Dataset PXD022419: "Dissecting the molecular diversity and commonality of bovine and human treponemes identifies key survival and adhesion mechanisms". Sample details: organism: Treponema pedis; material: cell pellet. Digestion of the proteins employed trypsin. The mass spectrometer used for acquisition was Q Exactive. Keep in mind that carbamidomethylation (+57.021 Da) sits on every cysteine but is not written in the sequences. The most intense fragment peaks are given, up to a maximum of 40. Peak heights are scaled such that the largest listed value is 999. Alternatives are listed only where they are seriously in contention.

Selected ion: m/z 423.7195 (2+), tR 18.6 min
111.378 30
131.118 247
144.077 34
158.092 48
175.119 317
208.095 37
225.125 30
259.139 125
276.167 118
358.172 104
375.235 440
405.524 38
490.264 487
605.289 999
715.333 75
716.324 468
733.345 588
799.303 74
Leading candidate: IQDDVTR
Confidence: confident
PTMs: none | Chemical formula: C34H59N11O14 | Monoisotopic mass: 845.4243 Da | Error: +0.2 ppm | Residues the ladder does not order: none
Marked peaks: 605.29 -> y(5) | 733.35 -> y(6) | 490.26 -> y(4) | 716.32 -> y(6)-NH3 | 375.24 -> y(3) | 175.12 -> y(1) | 259.14 -> y(2)-NH3 | 276.17 -> y(2) | 358.17 -> y(6)-H2O++ | 715.33 -> y(6)-H2O | 158.09 -> y(1)-NH3 | 225.13 -> b(2)-NH3